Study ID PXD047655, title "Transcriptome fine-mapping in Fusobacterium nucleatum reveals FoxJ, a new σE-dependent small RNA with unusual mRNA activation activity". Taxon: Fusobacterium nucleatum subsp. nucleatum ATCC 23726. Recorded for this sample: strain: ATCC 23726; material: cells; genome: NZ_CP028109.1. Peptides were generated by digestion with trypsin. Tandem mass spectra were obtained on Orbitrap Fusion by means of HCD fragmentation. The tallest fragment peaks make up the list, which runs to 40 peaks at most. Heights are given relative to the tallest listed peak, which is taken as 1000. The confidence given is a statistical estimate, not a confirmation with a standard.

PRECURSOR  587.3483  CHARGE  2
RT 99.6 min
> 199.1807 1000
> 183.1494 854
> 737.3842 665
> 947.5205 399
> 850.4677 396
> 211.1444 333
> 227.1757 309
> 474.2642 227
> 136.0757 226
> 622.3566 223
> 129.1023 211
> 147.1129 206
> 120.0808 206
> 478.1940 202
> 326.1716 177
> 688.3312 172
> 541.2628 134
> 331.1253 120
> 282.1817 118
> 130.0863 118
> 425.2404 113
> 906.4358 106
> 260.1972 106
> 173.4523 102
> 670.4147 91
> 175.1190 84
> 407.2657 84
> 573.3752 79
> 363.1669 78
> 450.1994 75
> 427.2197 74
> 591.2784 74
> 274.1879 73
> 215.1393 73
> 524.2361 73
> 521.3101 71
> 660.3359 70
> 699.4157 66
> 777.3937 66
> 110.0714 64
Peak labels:
* 147.11 = y1
* 260.20 = y2
* 407.27 = y3
* 521.31 = y4
* 622.36 = y5
* 737.38 = y6
* 850.47 = y7
* 947.52 = y8
* 474.26 = y8 2+
* 227.18 = b2
* 129.10 = y1-H2O
* 130.09 = y1-NH3
* 199.18 = a2
* 183.15 = int. IP-CO
* 211.14 = int. IP
* 326.17 = int. PID
* 331.13 = int. DTN
* 363.17 = int. TNF
* 427.22 = int. PIDT
* 478.19 = int. DTNF
* 541.26 = int. PIDTN
* 688.33 = int. PIDTNF
* 120.08 = immonium F
Top hit: IIPIDTNFLK
Estimated probability: 99%
PTMs: none | Error: +1.3 ppm | Bond coverage: 8 of 9 | Protein: AlwI restriction endonuclease (HMPREF0397_1779, D5REZ4) | Position in protein: 604-613 | Measured neutral mass: 1172.682 Da | Order taken from the database: none